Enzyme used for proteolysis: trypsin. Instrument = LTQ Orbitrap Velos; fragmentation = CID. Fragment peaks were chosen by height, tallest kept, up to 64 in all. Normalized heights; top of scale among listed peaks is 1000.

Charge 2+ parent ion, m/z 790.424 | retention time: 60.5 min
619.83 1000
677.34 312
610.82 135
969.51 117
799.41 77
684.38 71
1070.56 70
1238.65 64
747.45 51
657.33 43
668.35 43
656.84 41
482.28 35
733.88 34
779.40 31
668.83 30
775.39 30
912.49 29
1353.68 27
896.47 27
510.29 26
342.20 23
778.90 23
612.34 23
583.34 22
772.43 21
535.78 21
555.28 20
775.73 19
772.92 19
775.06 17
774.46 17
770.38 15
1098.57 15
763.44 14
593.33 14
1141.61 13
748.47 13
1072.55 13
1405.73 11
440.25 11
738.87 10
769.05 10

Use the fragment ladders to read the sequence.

Precursor record: m/z 790.424 | charge 2+ | neutral mass 1578.833 Da.

Start at 19.018 (water plus a proton) and follow the y series from the C-terminus:
y 482.28: +463.26 = residues left unassigned
y 583.34: +101.06 = T
y 684.38: +101.04 = T
y 799.41: +115.03 = D
y 912.49: +113.08 = L/I
y 969.51: +57.02 = G
y 1070.56: +101.05 = T
y 1141.61: +71.05 = A
y 1238.65: +97.04 = P
y 1353.68: +115.03 = D
End of the y ladder to MH+: 226.16 = perhaps L/I + L/I

Here is the b series, read from the N-terminus and starting from a proton (1.007):
b 342.20: +341.19 = residues left unassigned
b 510.29: +168.09 = perhaps A + P (order unknown)
b 896.47: +386.18 = residues left unassigned
b 1098.57: +202.10 = perhaps T + T
b 1405.73: +307.16 = residues left unassigned
Beyond the last b ion, up to the whole peptide (MH+, less water): 156.10 = R

These steps get as far as (226.16 Da)DPATGLDTT(307.16 Da)R, leaving the gaps open. Each L may be isoleucine.

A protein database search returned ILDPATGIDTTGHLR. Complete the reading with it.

- IL: calculated 226.168, observed 226.16
- GHL: calculated 307.164, observed 307.16
The whole peptide comes to 1578.837 Da, against 1578.833 measured.

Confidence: firm, 99%
Peak assignments: b3 at 342.20; int. PATGI at 440.25; y4 at 482.28; b5 at 510.29; y10²⁺ at 535.78; int. PATGID at 555.28; y5 at 583.34; b6-H2O at 593.33; y12-H2O²⁺ at 610.82; y12²⁺ at 619.83; y13-NH3²⁺ at 668.83; y13²⁺ at 677.34; y6 at 684.38; y14²⁺ at 733.88; b8-H2O at 763.44; y7 at 799.41; b9 at 896.47; y8 at 912.49; y9 at 969.51; y10 at 1070.56; b11 at 1098.57; y11 at 1141.61; y12 at 1238.65; y13 at 1353.68; b14 at 1405.73